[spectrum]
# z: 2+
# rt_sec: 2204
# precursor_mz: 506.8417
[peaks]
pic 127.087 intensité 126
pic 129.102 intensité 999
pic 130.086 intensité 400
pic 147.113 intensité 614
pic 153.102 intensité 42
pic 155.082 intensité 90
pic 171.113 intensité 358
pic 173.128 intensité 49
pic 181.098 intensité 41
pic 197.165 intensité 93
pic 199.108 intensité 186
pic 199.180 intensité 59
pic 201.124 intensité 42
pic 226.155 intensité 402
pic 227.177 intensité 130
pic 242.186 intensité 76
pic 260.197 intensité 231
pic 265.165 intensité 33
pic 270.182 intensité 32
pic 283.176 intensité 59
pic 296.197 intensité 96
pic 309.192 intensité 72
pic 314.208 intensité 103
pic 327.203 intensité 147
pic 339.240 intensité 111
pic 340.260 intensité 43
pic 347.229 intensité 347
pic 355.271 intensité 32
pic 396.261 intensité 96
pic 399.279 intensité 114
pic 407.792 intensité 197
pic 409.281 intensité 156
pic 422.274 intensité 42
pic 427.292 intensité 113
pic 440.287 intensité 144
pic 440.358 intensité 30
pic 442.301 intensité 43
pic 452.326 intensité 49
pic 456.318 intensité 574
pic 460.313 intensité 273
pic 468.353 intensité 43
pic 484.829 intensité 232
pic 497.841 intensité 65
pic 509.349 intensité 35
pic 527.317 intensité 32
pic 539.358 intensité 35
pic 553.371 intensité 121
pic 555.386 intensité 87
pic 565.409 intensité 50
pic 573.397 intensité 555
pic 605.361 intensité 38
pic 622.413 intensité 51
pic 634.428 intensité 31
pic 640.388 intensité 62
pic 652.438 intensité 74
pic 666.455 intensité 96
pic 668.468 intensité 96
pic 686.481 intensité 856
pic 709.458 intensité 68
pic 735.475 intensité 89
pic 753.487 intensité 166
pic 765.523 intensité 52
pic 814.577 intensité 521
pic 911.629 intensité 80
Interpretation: TPKILLSLK 99%
Mods: none | Theoretical neutral mass: 1011.6692 Da | Mass error: -0.4 ppm | Stretches of unproven order: none
Peaks accounted for: 129.102 (y1-H2O), 686.481 (y6), 147.113 (y1), 456.318 (y8++), 573.397 (y5), 814.577 (y7), 226.155 (internal PK), 130.086 (y1-NH3), 171.113 (a2), 347.229 (y3), 460.313 (y4), 260.197 (y2), 407.792 (y7++), 199.108 (b2), 753.487 (b7), 327.203 (b3), 440.287 (b4), 227.177 (internal IL), 553.371 (b5), 399.279 (y7-NH3++), 427.292 (internal ILLS), 339.240 (internal PKI), 314.208 (internal LLS), 668.468 (y6-H2O), 296.197 (internal LLS-H2O), 666.455 (b6), 735.475 (b7-H2O), 555.386 (y5-H2O), 911.629 (y8), 242.186 (y2-H2O), 652.438 (internal PKILLS), 309.192 (b3-H2O), 497.841 (p-H2O++), 199.180 (internal IL-CO), 565.409 (internal PKILL), 173.128 (internal LS-CO), 452.326 (internal PKIL), 340.260 (internal ILL), 468.353 (internal KILL), 442.301 (y4-H2O), 422.274 (b4-H2O), 201.124 (internal LS), 181.098 (b2-H2O), 355.271 (internal KIL)

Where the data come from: The sample: run type: standard. Fragmentation | HCD. The sample consists of synthetic peptides.